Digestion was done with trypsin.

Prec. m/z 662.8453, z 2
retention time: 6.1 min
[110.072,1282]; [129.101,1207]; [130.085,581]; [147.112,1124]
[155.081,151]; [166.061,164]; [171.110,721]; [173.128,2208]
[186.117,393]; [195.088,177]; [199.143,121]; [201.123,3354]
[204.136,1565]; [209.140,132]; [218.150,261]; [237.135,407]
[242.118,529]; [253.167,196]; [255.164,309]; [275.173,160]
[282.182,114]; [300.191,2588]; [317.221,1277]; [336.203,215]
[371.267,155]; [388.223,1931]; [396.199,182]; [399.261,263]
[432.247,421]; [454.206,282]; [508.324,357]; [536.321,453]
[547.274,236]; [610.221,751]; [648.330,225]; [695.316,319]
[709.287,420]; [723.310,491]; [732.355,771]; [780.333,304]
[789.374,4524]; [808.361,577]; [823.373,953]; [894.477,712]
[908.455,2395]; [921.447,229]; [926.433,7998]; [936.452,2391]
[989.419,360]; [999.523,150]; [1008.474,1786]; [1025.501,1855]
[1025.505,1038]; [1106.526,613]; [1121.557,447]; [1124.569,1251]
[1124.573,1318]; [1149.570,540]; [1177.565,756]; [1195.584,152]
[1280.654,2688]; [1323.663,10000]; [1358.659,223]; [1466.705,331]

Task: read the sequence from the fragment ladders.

The precursor sits at m/z 662.8453 with charge 2+, so the neutral mass is 1323.676 Da.

y series read C-terminus first; origin at water plus a proton (19.018):
y1 147.112: +128.094 = K
y2 204.136: +57.024 = G
y3 317.221: +113.085 = L/I
y4 432.247: +115.026 = D
y5 547.274: +115.027 = D
y7 732.355: +185.081 = a gap, perhaps A + N, or G + Q
y8 789.374: +57.019 = G
y9 926.433: +137.059 = H
y10 1025.501: +99.068 = V
y11 1124.569: +99.068 = V
Last y -> MH+ (whole peptide): 200.11 = a gap, perhaps L/I + S, or T + V

Stepping through the b ions from the N-terminus, beginning from a proton (1.007):
b2 201.123: +200.116 = a gap, perhaps L/I + S, or T + V
b3 300.191: +99.068 = V
b4 399.261: +99.070 = V
b5 536.321: +137.060 = H
b? 1008.474: +472.153 = residues not identified by this step
b? 1121.557: +113.083 = L/I
Gap between the last b ion and the whole peptide (MH+, less water): 185.12 = a gap, perhaps G + K

Partial sequence: <200.116>VVHG<185.081>DDLGK. Read L as L or I.

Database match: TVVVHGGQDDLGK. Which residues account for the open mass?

The gap of 200.116 is TV, calculated 200.116.
The gap of 185.081 is GQ, calculated 185.080.
Whole peptide: calculated 1323.678 Da, measured 1323.676.

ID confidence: 0.99
Peak annotations: 147.112 y1 | 204.136 y2 | 317.221 y3 | 432.247 y4 | 547.274 y5 | 732.355 y7 | 789.374 y8 | 926.433 y9 | 1025.501 y10 | 1124.569 y11 | 201.123 b2 | 300.191 b3 | 399.261 b4 | 536.321 b5 | 1008.474 b10 | 1121.557 b11 | 129.101 y1-H2O | 130.085 y1-NH3 | 282.182 b3-H2O | 173.128 a2 | 371.267 a4 | 508.324 a5 | 195.088 int HG | 199.143 int VV | 209.140 int VH-CO | 237.135 int VH | 336.203 int VVH | 110.072 Imm-H